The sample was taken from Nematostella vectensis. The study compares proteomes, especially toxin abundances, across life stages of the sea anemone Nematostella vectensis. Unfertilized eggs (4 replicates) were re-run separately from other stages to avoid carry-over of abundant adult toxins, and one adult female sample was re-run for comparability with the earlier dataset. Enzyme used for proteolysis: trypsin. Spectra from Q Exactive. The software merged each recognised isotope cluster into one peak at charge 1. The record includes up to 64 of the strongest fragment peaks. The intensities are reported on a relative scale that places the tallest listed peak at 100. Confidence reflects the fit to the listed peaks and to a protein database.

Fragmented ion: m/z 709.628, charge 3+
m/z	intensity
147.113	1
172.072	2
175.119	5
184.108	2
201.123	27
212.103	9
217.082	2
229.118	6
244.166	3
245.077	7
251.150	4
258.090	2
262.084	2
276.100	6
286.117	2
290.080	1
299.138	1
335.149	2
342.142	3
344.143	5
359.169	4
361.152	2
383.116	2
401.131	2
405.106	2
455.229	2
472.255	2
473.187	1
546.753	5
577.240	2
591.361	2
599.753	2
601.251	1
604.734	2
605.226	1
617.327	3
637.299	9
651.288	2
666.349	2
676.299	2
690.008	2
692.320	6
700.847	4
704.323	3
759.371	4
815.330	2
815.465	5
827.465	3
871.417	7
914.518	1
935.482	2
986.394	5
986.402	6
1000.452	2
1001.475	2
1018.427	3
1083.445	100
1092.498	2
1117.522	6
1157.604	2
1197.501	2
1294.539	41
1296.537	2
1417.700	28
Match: DIDEC(+57.02)SLPNPPC(+57.02)QHEC(+57.02)R - very high
Mods: carbamidomethylation on C5, carbamidomethylation on C12 and carbamidomethylation on C16
Formula: C84H131N27O32S3
Monoisotopic mass: 2125.8616 Da
Intensity explained: 60%
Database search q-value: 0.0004
Precursor neutral mass: 2125.862 Da
Order not fixed by the main ion series: D1-I2, C5-S6, P11-Q13, H14-E15
Labelled peaks:
ion	m/z
y1	175.119
y2	335.149
y4	601.251
y7	986.394
y8	1083.445
y9	1197.501
y10	1294.539
y11(2+)	704.323
b2	229.118
b3	344.143
b4	473.187
b7-H2O	815.330
a2	201.123
int. PN-CO	184.108
int. PN	212.103
int. DE-CO	217.082
int. DE	245.077
int. PC(+57.02)	258.090
int. EC(+57.02)-CO	262.084
int. EC(+57.02)	290.080
int. C(+57.02)SL	361.152
int. DEC(+57.02)	405.106